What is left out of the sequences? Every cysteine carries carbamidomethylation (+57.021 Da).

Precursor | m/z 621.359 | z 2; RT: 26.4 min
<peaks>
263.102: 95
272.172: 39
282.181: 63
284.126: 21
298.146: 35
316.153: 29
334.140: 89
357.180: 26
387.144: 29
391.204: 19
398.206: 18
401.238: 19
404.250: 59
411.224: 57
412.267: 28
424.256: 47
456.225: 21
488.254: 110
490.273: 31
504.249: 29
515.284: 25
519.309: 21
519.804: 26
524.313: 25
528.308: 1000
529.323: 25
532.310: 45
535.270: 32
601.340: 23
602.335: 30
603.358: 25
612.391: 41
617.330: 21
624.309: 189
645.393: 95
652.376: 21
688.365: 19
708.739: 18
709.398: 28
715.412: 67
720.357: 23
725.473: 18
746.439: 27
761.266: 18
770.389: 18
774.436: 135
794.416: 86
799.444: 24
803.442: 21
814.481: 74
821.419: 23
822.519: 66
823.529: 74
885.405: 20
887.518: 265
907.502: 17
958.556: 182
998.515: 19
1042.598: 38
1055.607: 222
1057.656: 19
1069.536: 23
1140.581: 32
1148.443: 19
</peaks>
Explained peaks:
| m/z | ion |
|---|---|
| 404.250 | y4 |
| 532.310 | y5 |
| 645.393 | y6 |
| 774.436 | y7 |
| 887.518 | y8 |
| 958.556 | y9 |
| 1055.607 | y10 |
| 528.308 | y10^2 |
| 515.284 | y5-17 |
| 282.181 | int PAL |
| 411.224 | int PALE |
Ranking: {"SVPALELQGLSK": "99%"}
PTMs: none
Formula: C55H96N14O18
Explained intensity: 52%
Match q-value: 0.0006
Taxon: Myxococcus xanthus
Neutral mass: 1240.703 Da
Order not shown by the fragments: S1-V2, G9-K12

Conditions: Sample: Myxococcus xanthus DK 1622. Proteins were cut into peptides with trypsin. Precursors were fragmented using HCD; instrument: Orbitrap Exploris 480.